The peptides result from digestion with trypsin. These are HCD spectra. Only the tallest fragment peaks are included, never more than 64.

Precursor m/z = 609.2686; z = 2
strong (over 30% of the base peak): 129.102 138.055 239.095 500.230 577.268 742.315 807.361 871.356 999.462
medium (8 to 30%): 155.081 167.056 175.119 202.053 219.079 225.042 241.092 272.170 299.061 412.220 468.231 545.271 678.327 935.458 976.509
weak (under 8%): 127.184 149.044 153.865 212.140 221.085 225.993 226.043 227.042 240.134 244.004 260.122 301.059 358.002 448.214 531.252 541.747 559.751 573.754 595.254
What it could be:
  AM[Oxidation]KEFM[Oxidation]GSER (confidence 99%)
Modifications: oxidation on M2 and oxidation on M6
Elemental formula: C49H80N14O18S2
Calculated mass: 1216.5216 Da
Error: +0.8 ppm
Share of listed intensity explained: 52%
Bonds covered: 7 of 9
Peaks accounted for: 155.081: b2-CH4SO, 175.119: y1, 219.079: b2, 412.220: b4-CH4SO, 448.214: y4, 468.231: y8-CH4SO^2, 500.230: y8^2, 531.252: y5-CH4SO, 541.747: y9-CH4SO^2, 573.754: y9^2, 577.268: prec-CH4SO^2, 595.254: y5, 742.315: y6, 807.361: y7-CH4SO, 871.356: y7, 935.458: y8-CH4SO, 999.462: y8